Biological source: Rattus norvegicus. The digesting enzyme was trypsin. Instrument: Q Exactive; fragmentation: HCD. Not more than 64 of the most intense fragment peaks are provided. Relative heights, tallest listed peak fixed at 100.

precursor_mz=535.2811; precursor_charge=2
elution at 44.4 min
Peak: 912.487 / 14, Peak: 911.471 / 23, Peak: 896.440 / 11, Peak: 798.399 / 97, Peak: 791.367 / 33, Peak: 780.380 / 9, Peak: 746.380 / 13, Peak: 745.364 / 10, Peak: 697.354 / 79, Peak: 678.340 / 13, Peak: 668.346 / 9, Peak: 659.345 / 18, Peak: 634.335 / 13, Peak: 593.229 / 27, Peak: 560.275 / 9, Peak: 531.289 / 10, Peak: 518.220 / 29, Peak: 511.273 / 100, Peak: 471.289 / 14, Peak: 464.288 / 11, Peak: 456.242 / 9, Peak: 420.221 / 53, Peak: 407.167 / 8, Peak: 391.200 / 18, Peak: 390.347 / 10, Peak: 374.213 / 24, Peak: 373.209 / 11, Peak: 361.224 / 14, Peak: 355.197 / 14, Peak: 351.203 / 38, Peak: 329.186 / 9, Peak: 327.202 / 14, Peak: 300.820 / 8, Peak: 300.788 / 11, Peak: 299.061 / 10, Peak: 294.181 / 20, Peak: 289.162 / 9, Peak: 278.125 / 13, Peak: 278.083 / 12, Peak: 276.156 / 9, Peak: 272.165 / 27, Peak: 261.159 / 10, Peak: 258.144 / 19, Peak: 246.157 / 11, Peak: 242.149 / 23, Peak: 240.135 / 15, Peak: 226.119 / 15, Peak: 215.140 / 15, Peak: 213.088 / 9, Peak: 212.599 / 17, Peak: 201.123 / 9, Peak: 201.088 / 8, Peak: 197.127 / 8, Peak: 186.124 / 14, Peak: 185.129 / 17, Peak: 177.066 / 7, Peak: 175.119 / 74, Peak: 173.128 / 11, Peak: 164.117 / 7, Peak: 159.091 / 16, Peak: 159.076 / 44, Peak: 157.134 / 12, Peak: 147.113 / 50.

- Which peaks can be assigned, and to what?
  y1 = 175.119 | y2 = 246.157 | y3 = 374.213 | y4 = 511.273 | y5 = 697.354 | y6 = 798.399 | y7++ = 456.242 | b2 = 159.076 | b3 = 272.165 | b4 = 373.209 | y6-H2O = 780.380 | b4-H2O = 355.197 | b6-H2O = 678.340 | internal AL-CO = 157.134 | internal AL = 185.129 | internal LT-H2O = 197.127 | internal LT = 215.140 | imm(W) = 159.091

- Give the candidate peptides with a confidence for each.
  1. SALTWHQAR, 99%

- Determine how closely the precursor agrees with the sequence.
  Using the theoretical m/z of 535.2805, one obtains an error of +1.1 ppm.

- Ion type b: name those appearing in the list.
  b2, b3 and b4.

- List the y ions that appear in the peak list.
  y1, y2, y3, y4, y5, y6 and y7.

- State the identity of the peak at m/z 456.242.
  The peak at m/z 456.242 is the ion y7++, which here means the last 7 residues (LTWHQAR), charge 2+.